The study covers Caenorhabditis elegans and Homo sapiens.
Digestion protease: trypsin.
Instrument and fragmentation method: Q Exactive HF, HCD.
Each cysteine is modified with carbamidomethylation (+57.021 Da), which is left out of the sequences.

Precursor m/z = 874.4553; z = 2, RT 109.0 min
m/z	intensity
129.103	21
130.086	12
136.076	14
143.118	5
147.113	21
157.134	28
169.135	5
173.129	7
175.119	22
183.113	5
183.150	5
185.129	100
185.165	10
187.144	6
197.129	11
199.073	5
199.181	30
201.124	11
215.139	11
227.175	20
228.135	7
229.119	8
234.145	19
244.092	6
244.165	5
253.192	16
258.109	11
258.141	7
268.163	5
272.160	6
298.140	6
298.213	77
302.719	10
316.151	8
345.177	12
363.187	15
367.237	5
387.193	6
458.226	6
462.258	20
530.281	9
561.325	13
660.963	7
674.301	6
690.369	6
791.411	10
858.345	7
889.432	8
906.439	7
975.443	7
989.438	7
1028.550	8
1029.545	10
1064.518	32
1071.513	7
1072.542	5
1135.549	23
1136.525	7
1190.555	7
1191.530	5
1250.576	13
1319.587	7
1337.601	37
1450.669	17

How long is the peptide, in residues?
Residues: 17.

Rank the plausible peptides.
* ALLLSDAGTDTEVVESK [near certain, 99%]

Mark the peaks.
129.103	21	y1-H2O+
130.086	12	y1-NH3+
136.076	14	none
143.118	5	none
147.113	21	y1+
157.134	28	a2+
169.135	5	none
173.129	7	internal-LS-CO
175.119	22	none
183.113	5	internal-LS-H2O
183.150	5	none
185.129	100	b2+
185.165	10	none
187.144	6	none
197.129	11	none
199.073	5	none
199.181	30	internal-LL-CO
201.124	11	internal-LS
215.139	11	none
227.175	20	internal-LL
228.135	7	none
229.119	8	internal-EV
234.145	19	y2+
244.092	6	internal-DAG
244.165	5	none
253.192	16	none
258.109	11	none
258.141	7	none
268.163	5	none
272.160	6	none
298.140	6	internal-LSD-H2O
298.213	77	b3+
302.719	10	none
316.151	8	internal-LSD
345.177	12	y3-H2O+
363.187	15	y3+
367.237	5	none
387.193	6	none
458.226	6	none
462.258	20	y4+
530.281	9	none
561.325	13	y5+
660.963	7	none
674.301	6	none
690.369	6	y6+
791.411	10	y7+
858.345	7	none
889.432	8	none
906.439	7	y8+
975.443	7	none
989.438	7	none
1028.550	8	none
1029.545	10	none
1064.518	32	y10+
1071.513	7	none
1072.542	5	none
1135.549	23	y11+
1136.525	7	none
1190.555	7	none
1191.530	5	none
1250.576	13	y12+
1319.587	7	y13-H2O+
1337.601	37	y13+
1450.669	17	none